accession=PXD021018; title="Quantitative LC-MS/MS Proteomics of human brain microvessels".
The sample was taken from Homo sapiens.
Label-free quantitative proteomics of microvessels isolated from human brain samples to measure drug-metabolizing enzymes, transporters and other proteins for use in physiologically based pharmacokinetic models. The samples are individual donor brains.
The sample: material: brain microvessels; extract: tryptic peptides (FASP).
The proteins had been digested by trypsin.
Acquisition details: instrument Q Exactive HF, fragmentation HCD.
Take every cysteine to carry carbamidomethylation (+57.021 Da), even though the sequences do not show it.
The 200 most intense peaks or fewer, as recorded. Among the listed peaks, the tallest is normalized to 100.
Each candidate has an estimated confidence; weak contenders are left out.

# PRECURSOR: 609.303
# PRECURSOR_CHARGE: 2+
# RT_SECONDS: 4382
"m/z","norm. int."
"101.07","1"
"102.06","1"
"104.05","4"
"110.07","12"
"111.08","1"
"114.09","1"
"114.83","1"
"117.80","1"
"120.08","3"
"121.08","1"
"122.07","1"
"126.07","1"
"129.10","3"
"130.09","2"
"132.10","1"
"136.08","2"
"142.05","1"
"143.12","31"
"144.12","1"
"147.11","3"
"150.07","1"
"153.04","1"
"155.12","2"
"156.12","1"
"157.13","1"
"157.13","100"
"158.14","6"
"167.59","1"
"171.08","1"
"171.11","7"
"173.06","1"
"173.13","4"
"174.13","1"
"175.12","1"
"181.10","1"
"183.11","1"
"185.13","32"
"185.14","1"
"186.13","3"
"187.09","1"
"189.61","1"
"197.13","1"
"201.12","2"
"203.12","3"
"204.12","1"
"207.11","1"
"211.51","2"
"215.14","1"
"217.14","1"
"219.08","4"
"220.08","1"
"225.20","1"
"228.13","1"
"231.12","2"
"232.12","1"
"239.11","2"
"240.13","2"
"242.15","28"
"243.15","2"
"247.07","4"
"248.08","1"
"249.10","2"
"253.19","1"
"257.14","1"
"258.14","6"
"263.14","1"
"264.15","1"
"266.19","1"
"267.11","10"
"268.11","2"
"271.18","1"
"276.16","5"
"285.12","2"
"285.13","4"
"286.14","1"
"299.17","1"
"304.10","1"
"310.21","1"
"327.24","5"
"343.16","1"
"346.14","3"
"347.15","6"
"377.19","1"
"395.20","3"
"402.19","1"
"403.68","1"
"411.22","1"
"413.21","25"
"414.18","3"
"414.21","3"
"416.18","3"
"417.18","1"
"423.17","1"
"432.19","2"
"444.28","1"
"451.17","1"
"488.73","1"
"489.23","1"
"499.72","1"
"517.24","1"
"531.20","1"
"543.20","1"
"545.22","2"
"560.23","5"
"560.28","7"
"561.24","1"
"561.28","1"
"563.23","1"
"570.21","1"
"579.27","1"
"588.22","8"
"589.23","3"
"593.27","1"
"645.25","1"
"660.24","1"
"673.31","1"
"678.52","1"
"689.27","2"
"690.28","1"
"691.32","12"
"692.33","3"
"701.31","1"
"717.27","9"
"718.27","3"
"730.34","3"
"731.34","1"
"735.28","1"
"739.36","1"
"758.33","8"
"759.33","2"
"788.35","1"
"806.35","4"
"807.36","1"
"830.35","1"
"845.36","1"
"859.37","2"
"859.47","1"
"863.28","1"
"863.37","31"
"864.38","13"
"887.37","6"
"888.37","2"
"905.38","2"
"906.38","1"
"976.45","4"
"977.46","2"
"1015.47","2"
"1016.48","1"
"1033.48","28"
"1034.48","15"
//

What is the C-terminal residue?
K = lysine.

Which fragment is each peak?
147.11 -> y1, 276.16 -> y2, 413.21 -> y3, 560.28 -> y4, 691.32 -> y5, 806.35 -> y6, 403.68 -> y6 2+, 863.37 -> y7, 432.19 -> y7 2+, 976.45 -> y8, 488.73 -> y8 2+, 1033.48 -> y9, 517.24 -> y9 2+, 185.13 -> b2, 242.15 -> b3, 129.10 -> y1-H2O, 130.09 -> y1-NH3, 258.14 -> y2-H2O, 395.20 -> y3-H2O, 673.31 -> y5-H2O, 788.35 -> y6-H2O, 845.36 -> y7-H2O, 1015.47 -> y9-H2O, 157.13 -> a2, 143.12 -> int(IG-CO), 171.11 -> int(IG), 173.06 -> int(GD), 219.08 -> int(DM-CO), 228.13 -> int(GIG), 239.11 -> int(HE-CO), 247.07 -> int(DM), 249.10 -> int(HE-H2O), 257.14 -> int(FH-CO), 267.11 -> int(HE), 285.13 -> int(FH), 286.14 -> int(IGD), 304.10 -> int(GDM), 343.16 -> int(GIGD), 414.18 -> int(FHE), 416.18 -> int(MFH), 417.18 -> int(IGDM), 451.17 -> int(GDMF), 531.20 -> int(DMFH), 545.22 -> int(MFHE), 102.06 -> imm. E, 104.05 -> imm. M, 110.07 -> imm. H, 120.08 -> imm. F, 111.08 -> imm. H iso1, 121.08 -> imm. F iso1, 144.12 -> int(IG-CO) iso1, 158.14 -> a2 iso1, 186.13 -> b2 iso1, 220.08 -> int(DM-CO) iso1, 243.15 -> b3 iso1, 248.08 -> int(DM) iso1, 268.11 -> int(HE) iso1, 414.21 -> y3 iso1, 489.23 -> y8 2+ iso1, 561.28 -> y4 iso1, 692.33 -> y5 iso1, 807.36 -> y6 iso1, 864.38 -> y7 iso1, 977.46 -> y8 iso1, 1034.48 -> y9 iso1

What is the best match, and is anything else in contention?
AIGIGDMFHEK
Est. probability: 99%

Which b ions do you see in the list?
b2 and b3.

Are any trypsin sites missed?
No, none.

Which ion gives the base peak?
You are looking at a2 at m/z 157.13, which corresponds to the first 2 residues (AI), charge 1+, minus CO.

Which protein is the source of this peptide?
Collagen alpha-2(VI) chain (COL6A2, P12110), residues 756 to 766.